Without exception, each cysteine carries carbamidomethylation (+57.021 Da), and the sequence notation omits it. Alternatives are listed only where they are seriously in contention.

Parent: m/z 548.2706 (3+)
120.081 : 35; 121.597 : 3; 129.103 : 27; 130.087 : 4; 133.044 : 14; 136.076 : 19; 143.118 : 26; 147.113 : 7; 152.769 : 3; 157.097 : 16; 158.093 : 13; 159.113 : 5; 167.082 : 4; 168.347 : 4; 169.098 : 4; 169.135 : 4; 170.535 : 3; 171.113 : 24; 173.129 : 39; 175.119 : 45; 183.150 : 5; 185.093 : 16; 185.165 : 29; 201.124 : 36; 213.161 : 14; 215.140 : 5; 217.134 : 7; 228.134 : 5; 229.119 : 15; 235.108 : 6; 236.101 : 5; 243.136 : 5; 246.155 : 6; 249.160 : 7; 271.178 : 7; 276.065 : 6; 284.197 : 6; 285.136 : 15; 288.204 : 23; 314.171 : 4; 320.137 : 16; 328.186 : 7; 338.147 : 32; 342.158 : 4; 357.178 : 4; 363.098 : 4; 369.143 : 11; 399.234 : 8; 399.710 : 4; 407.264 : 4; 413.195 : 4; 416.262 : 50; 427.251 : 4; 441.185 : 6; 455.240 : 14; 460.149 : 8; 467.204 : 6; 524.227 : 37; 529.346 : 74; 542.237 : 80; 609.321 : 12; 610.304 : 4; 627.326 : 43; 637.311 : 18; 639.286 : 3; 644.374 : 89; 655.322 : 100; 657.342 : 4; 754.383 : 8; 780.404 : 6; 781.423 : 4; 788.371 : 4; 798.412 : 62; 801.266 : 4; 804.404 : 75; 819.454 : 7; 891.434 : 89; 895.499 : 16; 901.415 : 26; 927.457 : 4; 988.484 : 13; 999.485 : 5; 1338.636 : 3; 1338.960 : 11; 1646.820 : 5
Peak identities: y1 +R 175.119, y2 +L 288.204, y3 +Q 416.262, y4 +L 529.346, y5 +D 644.374, y6 +C 804.404, y7 +S 891.434, y8 +P 988.484, b3 +EAH 338.147, b5 +FG 542.237, b6 +I 655.322, y1-NH3 158.093, y2-NH3 271.178, y3-NH3 399.234, b3-H2O 320.137, b4-H2O 467.204, b5-H2O 524.227, b6-H2O 637.311, a6 627.326, int(GI-CO) 143.118, int(PS-CO) 157.097, int(PS-H2O) 167.082, int(GI) 171.113, int(PS) 185.093, int(DL-CO) 201.124, int(DL) 229.119, int(CD) 276.065, int(HF) 285.136, int(HFG) 342.158, int(DLQ) 357.178, int(SCD) 363.098, int(AHFG) 413.195, int(HFGI) 455.240, int(PSCD) 460.149, immonium F 120.081, immonium C(cam) 133.044
Best candidate: EAHFGIPSCDLQLR
Reliability: confident, 99%
PTMs: only the fixed ones; Elemental formula: C71H111N21O22S; Error: -2.0 ppm; Matched intensity: 70%; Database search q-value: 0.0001; Order not shown by the fragments: E1-H3, F4-G5

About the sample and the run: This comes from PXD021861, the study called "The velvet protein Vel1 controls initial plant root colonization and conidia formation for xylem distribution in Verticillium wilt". The biological material was derived from Verticillium dahliae JR2. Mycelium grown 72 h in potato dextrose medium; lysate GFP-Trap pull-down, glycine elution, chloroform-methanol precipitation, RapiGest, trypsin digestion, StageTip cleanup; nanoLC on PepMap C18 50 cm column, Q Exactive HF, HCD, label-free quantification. Conditions of this sample: strain: JR2; material: mycelium; medium: potato dextrose medium; time: 72 h growth; extract: GFP-Trap affinity pull-down. Proteolytic enzyme: trypsin. Tandem mass spectra were obtained on Q Exactive HF. The peak lists were processed by MaxQuant, which moves fragments of known charge to their 1+ m/z.